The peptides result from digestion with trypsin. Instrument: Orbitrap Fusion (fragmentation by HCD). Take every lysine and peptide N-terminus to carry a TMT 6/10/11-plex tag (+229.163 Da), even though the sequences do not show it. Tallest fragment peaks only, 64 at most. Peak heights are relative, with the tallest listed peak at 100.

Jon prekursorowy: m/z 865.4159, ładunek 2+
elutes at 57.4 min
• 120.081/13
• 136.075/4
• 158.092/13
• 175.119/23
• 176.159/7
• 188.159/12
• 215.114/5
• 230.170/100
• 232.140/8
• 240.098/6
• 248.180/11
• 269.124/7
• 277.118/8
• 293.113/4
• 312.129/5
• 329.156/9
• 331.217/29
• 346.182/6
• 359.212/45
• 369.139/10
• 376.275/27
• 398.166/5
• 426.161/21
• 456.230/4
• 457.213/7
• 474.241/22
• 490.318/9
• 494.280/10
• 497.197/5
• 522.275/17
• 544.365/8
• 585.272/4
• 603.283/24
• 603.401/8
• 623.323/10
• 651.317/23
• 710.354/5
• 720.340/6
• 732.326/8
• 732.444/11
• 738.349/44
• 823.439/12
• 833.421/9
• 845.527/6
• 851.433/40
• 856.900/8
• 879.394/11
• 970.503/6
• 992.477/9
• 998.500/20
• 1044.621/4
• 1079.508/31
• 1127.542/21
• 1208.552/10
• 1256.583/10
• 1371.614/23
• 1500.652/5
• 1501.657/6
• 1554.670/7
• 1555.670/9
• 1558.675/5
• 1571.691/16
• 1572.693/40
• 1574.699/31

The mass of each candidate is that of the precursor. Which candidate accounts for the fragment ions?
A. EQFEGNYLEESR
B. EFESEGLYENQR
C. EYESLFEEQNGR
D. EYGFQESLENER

EYESLFEEQNGR, labeled C. Matched b and y ions stand at 3 for A, 3 for B, 19 for C and 5 for D.

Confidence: high, 99%
Marked peaks:
Imm-F	120.081
Imm-Y	136.075
y1-NH3	158.092
y1	175.119
y2-NH3	215.114
intact tag	230.170
y2	232.140
int(FE)	277.118
int(YE)	293.113
y3-NH3	329.156
a1	331.217
y3	346.182
b1	359.212
y4-H2O	456.230
y4-NH3	457.213
y4	474.241
a2	494.280
b2	522.275
y5-H2O	585.272
y5	603.283
a3	623.323
b3	651.317
a4	710.354
b4-H2O	720.340
y6	732.326
b4	738.349
a5	823.439
b5-H2O	833.421
b5	851.433
precursor-NH3^2+	856.900
y7	879.394
a6	970.503
y8	992.477
b6	998.500
y9	1079.508
b7	1127.542
y10	1208.552
b8	1256.583
y11	1371.614